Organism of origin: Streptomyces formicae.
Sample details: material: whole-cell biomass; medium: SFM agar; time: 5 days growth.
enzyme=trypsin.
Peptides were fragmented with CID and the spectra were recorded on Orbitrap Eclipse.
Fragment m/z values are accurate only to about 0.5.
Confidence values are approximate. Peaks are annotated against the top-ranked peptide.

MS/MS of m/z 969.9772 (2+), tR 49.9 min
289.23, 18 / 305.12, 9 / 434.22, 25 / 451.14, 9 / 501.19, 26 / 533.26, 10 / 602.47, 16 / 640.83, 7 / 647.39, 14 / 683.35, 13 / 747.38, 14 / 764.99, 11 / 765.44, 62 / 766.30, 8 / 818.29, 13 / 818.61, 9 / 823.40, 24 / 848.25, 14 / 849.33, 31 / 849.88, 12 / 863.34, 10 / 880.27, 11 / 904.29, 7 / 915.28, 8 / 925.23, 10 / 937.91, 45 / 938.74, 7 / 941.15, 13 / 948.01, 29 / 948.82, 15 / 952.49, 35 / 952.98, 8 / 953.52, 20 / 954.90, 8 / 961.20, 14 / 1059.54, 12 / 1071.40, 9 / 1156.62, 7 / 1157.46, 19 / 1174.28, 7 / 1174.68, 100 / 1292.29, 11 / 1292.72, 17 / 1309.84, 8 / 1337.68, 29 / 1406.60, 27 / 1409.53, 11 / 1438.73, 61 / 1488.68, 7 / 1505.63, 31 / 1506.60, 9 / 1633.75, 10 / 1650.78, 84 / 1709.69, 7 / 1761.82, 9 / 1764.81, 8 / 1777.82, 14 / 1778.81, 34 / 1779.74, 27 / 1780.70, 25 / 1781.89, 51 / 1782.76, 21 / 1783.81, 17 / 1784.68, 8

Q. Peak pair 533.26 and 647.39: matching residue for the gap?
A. The gap is 114.13, which matches asparagine (N), residue mass 114.04.

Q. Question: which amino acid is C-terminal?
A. Arginine [R].

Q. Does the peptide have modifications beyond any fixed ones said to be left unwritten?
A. Yes, it is modified: a TMTpro tag on the N-terminus.

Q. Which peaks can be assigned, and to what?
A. y3 = 289.23, y5 = 501.19, y6 = 602.47, y7 = 765.44, y8 = 880.27, y12 = 1292.72, y13 = 1406.60, y14 = 1505.63, b1 = 434.22, b2 = 533.26, b3 = 647.39, b5 = 818.29, b7 = 1059.54, b8 = 1174.68, b9 = 1337.68, b10 = 1438.73, b12 = 1650.78, b14 = 1764.81, y7-H2O = 747.38, y8-NH3 = 863.34, y14-NH3 = 1488.68, b8-H2O = 1156.62, b8-NH3 = 1157.46, b12-NH3 = 1633.75, prec-H2O++ = 961.20, y7 M+1 = 766.30, y14 M+1 = 1506.60

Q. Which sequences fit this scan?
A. [TMTpro]-EVNGNQIDYTPDGGR
Match confidence: confident

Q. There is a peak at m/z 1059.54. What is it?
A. At m/z 1059.54 the ion is b7, which denotes the first 7 residues (EVNGNQI), charge 1+.